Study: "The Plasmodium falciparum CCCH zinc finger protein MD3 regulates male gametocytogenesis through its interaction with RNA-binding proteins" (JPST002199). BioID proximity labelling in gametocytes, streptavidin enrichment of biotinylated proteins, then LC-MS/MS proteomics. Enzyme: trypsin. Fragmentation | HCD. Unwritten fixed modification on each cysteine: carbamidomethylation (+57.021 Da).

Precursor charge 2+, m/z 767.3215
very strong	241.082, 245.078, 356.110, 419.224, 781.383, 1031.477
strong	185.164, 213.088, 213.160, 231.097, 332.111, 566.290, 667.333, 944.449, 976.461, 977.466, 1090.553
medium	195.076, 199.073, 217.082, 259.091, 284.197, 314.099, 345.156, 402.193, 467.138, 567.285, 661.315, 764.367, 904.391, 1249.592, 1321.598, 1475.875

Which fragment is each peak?
y4+ at 419.224 | y5+ at 566.290 | y6+ at 667.333 | y7+ at 781.383 | y8+ at 944.449 | y9+ at 1031.477 | b2+ at 259.091 | y4-NH3+ at 402.193 | b2-H2O+ at 241.082 | b3-H2O+ at 356.110 | a2+ at 231.097 | internal-ES at 217.082 | internal-ED at 245.078 | internal-DES-H2O at 314.099 | internal-DES at 332.111

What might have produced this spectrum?
- EEDESYNTFNGTK (firm)

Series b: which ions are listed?
b2.

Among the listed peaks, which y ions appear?
y4, y5, y6, y7, y8 and y9.

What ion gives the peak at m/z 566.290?
m/z 566.290 represents y5+, namely the last 5 residues (FNGTK), charge 1+.

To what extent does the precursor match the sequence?
Taking 767.3206 as the calculated m/z, the error equals +1.1 ppm.